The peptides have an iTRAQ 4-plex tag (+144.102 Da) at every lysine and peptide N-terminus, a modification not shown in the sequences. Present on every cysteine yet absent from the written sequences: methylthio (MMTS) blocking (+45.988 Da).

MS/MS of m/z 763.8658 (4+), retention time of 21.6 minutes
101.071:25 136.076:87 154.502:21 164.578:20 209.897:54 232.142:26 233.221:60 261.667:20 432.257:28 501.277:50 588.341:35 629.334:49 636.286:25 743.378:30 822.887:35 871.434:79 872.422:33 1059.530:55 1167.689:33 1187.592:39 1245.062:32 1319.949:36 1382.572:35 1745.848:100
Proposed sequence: QEVQGGQYGSETGGSQQQGGGYHGVTVGR, probability 90%
Formula: C123[13C]3H194N41[15N]O47
Precursor error: +6.2 ppm
Share of listed intensity explained: 63%
Backbone bonds with an ion: 11 of 28
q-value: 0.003
Source protein: Bifunctional inhibitor/plant lipid transfer protein/seed storage helical domain-containing protein (TRITD_1Bv1G177800, A0A9R0R1F8)
Position in protein: 134-162
Observed mass: 3051.434 Da
Labelled peaks:
- 101.071: immonium Q
- 136.076: immonium Y
- 232.142: y2
- 432.257: y4
- 501.277: b3
- 588.341: y6
- 629.334: b4
- 743.378: b6
- 822.887: y17 2+
- 871.434: b7
- 1059.530: y11
- 1187.592: y12
- 1745.848: y18

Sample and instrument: The study covers Triticum aestivum and Triticum turgidum subsp. durum. Cleavage enzyme: trypsin. These spectra were measured on Q Exactive HF.